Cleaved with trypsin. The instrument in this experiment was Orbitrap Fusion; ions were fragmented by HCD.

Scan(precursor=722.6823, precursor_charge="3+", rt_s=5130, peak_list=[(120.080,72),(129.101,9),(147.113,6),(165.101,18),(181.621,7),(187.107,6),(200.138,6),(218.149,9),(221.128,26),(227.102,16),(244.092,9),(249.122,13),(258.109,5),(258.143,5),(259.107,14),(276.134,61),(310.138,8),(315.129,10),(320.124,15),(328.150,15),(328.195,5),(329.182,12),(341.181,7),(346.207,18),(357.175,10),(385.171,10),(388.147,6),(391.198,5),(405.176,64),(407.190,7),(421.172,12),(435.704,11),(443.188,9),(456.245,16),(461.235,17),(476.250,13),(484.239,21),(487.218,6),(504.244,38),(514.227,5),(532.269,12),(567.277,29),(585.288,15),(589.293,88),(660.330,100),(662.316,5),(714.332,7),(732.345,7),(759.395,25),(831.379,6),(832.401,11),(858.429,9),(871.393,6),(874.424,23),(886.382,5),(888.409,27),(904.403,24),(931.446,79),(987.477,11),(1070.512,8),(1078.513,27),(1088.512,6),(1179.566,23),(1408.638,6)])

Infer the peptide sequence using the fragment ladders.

The precursor m/z of 722.6823 at charge 3+ translates to a neutral mass of 2165.025 Da.

Starting from water plus a proton (19.018), the y series reads from the C-terminus:
y1 147.113: +128.095 = K
y2 218.149: +71.036 = A
y3 346.207: +128.058 = Q
y4 461.235: +115.028 = D
y5 532.269: +71.034 = A
y6 589.293: +57.024 = G
y7 660.330: +71.037 = A
y8 759.395: +99.065 = V
y9 874.424: +115.029 = D
y10 931.446: +57.022 = G
y11 1078.513: +147.067 = F
y12 1179.566: +101.053 = T
The last y ion falls 986.47 short of MH+, which corresponds to residues not identified by this step

b series, reading in from the N-terminus, initial value a proton (1.007):
b2 276.134: +275.127 = possibly F + Q, or K + M(+15.99)
b3 405.176: +129.042 = E
b4 504.244: +99.068 = V
b? 831.379: +327.135 = residues not identified by this step
b? 888.409: +57.030 = G
b? 987.477: +99.068 = V

What the steps support is [275.127 Da]EV[327.135 Da]GVTFGDVAGADQAK; they leave the rest open.

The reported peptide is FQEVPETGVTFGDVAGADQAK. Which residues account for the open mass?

FQ weighs 275.127, for the gap of 275.127.
PET weighs 327.143, for the gap of 327.135.
Whole peptide: calculated 2165.028 Da, measured 2165.025.

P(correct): 0.99
Fragment assignments: 147.113 -> y1 +K, 218.149 -> y2 +A, 346.207 -> y3 +Q, 461.235 -> y4 +D, 532.269 -> y5 +A, 589.293 -> y6 +G, 660.330 -> y7 +A, 759.395 -> y8 +V, 874.424 -> y9 +D, 931.446 -> y10 +G, 1078.513 -> y11 +F, 1179.566 -> y12 +T, 276.134 -> b2 +FQ, 405.176 -> b3 +E, 504.244 -> b4 +V, 831.379 -> b7 +PET, 888.409 -> b8 +G, 987.477 -> b9 +V, 129.101 -> y1-H2O, 200.138 -> y2-H2O, 328.195 -> y3-H2O, 329.182 -> y3-NH3, 259.107 -> b2-NH3, 388.147 -> b3-NH3, 487.218 -> b4-NH3, 1070.512 -> b10-H2O, 476.250 -> a4, 221.128 -> TF-CO internal, 227.102 -> PE internal, 244.092 -> DQ internal, 249.122 -> TF internal, 258.109 -> QE internal, 258.143 -> TGV internal, 310.138 -> PET-H2O internal, 315.129 -> ADQ internal, 320.124 -> FGD internal, 328.150 -> PET internal, 357.175 -> QEV internal, 385.171 -> PETG internal, 421.172 -> TFGD internal, 484.239 -> PETGV internal, 585.288 -> PETGVT internal, 120.080 -> imm F